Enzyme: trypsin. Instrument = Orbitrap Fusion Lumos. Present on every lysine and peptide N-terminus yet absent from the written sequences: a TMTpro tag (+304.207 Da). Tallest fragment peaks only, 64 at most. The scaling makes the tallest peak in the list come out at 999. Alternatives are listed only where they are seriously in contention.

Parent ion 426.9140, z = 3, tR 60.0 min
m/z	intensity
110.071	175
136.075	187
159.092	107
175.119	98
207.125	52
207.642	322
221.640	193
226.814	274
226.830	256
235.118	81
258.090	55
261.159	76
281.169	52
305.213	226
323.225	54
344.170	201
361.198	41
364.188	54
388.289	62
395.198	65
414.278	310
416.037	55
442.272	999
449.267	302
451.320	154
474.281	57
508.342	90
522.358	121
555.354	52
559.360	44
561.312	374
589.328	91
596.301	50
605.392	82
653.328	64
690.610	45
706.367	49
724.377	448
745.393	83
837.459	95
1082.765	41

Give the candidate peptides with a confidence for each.
#1 HIYSIWR | 0.99

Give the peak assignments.
110.071 = immonium H, 136.075 = immonium Y, 159.092 = immonium W, 175.119 = y1, 221.640 = b1++, 305.213 = whole tag, 344.170 = y2-NH3, 361.198 = y2, 364.188 = IYS internal, 414.278 = a1, 442.272 = b1, 474.281 = y3, 555.354 = b2, 561.312 = y4, 706.367 = y5-H2O, 724.377 = y5, 837.459 = y6